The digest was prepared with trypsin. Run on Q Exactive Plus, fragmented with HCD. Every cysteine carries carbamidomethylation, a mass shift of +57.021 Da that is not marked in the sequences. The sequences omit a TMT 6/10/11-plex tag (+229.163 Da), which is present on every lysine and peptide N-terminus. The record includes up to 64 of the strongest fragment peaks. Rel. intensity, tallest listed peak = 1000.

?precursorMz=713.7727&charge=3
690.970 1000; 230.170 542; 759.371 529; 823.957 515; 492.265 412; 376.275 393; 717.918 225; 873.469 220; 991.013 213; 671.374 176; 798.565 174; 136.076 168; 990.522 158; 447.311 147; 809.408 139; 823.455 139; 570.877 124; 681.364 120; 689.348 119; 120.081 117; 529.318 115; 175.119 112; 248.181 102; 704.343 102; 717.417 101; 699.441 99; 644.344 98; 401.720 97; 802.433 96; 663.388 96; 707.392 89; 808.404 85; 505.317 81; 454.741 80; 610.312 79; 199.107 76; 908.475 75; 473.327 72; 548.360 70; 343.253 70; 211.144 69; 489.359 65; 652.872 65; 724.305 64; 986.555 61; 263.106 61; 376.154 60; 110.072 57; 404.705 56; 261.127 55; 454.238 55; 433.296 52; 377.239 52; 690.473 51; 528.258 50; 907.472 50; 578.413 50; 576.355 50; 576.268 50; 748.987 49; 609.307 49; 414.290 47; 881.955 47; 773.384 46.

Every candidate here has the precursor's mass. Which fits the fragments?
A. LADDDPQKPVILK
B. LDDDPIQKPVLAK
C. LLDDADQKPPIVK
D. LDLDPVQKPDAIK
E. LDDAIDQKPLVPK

(A)
b and y ions matched to peaks: 11 for A, 3 for B, 2 for C, 3 for D and 4 for E.

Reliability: 0.99
Annotated peaks: 376.275 is y1 | 489.359 is y2 | 798.565 is y5 | 578.413 is y6++ | 690.970 is y8++ | 343.253 is b1 | 414.290 is b2 | 529.318 is b3 | 644.344 is b4 | 759.371 is b5 | 671.374 is b8++ | 230.170 is whole tag